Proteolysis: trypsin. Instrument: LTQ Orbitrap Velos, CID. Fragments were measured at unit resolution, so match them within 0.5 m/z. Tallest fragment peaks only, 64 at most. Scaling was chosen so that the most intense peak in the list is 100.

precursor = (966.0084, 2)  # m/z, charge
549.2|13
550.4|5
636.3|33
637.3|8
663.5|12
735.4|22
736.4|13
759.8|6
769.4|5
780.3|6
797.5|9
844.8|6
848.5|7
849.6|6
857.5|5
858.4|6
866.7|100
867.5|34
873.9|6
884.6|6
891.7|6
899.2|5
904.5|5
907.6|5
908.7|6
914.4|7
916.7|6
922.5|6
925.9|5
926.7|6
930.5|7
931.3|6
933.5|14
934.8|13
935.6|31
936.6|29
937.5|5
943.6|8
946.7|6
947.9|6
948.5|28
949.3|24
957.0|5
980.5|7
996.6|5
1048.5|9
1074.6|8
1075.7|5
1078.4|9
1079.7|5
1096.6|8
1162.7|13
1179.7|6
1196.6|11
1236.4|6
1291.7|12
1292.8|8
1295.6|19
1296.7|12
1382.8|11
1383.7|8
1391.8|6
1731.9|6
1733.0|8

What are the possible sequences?
AKPEDVENLSIVSPFTGK (0.99)

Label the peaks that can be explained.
{"y5": 549.2, "y5+i": 550.4, "y6": 636.3, "y6+i": 637.3, "y7": 735.4, "y7+i": 736.4, "b7": 769.4, "y8": 848.5, "y16^2": 866.7, "y17^2": 930.5, "y9": 935.6, "parent-H2O^2": 957.0, "b9": 996.6, "y10": 1048.5, "y11": 1162.7, "b11-NH3": 1179.7, "b11": 1196.6, "y12": 1291.7, "y12+i": 1292.8, "b12": 1295.6, "b12+i": 1296.7, "b13": 1382.8, "b13+i": 1383.7, "y16": 1731.9}

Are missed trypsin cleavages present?
No missed sites.

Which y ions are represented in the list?
y5, y6, y7, y8, y9, y10, y11, y12, y16 and y17.

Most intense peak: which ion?
m/z 866.7 is due to y16^2, that is, the last 16 residues (PEDVENLSIVSPFTGK), charge 2+.

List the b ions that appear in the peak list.
b7, b9, b11, b12 and b13.